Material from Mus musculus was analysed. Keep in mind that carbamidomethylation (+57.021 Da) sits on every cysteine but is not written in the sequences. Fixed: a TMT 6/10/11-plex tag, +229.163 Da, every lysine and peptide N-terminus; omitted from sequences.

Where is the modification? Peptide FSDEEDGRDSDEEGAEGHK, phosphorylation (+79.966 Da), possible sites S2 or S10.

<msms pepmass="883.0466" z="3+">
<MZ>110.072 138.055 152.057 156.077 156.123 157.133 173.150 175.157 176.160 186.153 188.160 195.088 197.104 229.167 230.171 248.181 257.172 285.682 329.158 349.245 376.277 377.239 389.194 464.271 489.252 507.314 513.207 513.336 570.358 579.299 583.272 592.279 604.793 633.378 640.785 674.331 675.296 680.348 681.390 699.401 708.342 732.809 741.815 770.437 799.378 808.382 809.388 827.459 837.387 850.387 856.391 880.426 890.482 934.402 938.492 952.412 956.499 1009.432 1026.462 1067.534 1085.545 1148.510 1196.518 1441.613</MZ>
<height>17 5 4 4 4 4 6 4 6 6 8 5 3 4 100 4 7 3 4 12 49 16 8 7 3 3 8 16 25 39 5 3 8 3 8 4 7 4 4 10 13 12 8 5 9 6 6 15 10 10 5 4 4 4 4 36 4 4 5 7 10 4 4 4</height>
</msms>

The modification lies on S10, hence FSDEEDGRDS[+79.9663]DEEGAEGHK. The ion evidence from b3 at 579.299, b4 at 708.342 and b6 at 952.412 matches a modified S10 and not a modification on S2.

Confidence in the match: 0.99
Labelled peaks: 110.07: imm. H, 195.09: GH internal, 230.17: whole tag, 257.17: y2++, 285.68: y3++, 329.16: DGR internal, 349.25: a1, 376.28: y1, 377.24: b1, 464.27: b2, 513.34: y2, 570.36: y3, 579.30: b3, 583.27: b8++, 592.28: y9-NH3++, 640.79: b9++, 675.30: b10-H3PO4++, 680.35: a4, 681.39: y4-H2O, 699.40: y4, 708.34: b4, 732.81: b11-H3PO4++, 770.44: y5, 799.38: y13-H3PO4++, 809.39: a5, 827.46: y6, 837.39: b5, 850.39: precursor-H3PO4+++, 934.40: b6-H2O, 938.49: y7-H2O, 952.41: b6, 956.50: y7, 1009.43: b7, 1067.53: y8-H2O, 1085.55: y8, 1148.51: b8-NH3